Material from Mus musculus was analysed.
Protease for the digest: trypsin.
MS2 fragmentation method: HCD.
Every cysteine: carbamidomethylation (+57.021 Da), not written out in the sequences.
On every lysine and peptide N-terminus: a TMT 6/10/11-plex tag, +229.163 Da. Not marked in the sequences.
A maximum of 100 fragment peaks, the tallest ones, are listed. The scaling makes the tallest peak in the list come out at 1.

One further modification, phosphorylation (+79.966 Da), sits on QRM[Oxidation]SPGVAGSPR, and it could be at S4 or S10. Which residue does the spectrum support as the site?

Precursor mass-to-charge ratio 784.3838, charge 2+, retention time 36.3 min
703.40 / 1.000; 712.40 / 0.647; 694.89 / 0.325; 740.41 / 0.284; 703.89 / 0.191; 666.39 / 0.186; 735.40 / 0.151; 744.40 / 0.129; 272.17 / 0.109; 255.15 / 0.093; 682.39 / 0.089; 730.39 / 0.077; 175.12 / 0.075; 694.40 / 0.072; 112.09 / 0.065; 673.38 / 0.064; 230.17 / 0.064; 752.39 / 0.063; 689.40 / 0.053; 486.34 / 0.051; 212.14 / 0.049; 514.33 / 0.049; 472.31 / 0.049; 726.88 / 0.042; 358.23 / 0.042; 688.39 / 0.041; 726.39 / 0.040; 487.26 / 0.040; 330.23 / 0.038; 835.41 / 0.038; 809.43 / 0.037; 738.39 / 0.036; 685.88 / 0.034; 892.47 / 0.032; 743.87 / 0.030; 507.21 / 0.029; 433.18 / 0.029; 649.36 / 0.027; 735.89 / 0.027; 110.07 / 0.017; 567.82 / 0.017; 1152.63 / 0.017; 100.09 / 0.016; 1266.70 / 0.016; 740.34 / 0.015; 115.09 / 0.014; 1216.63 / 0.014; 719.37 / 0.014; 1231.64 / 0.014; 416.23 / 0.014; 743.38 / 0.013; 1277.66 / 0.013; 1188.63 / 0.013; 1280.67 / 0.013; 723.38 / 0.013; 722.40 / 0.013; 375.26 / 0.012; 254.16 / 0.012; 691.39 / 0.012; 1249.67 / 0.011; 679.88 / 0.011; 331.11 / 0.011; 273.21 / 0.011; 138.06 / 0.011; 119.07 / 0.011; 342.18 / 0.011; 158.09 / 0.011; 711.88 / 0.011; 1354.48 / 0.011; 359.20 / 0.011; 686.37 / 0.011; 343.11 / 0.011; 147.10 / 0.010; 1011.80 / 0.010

Take y4 at 416.23, y5 at 487.26 and y8 at 740.41: this evidence fits S4 and not S10. Assigned site S4: QRM[Oxidation]S[Phospho]PGVAGSPR.

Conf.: near certain
Fragment matches:
112.09 → immonium R-NH3
158.09 → y1-NH3
175.12 → y1
230.17 → whole tag
254.16 → y2-H2O
255.15 → y2-NH3
272.17 → y2
330.23 → a1
342.18 → y3-NH3
358.23 → b1
359.20 → y3
416.23 → y4
486.34 → a2
487.26 → y5
514.33 → b2
722.40 → y8-H2O
723.38 → y8-NH3
730.39 → b4-H3PO4
735.40 → precursor-H3PO4²⁺
740.41 → y8
752.39 → precursor-CH4SO²⁺
809.43 → y9-H3PO4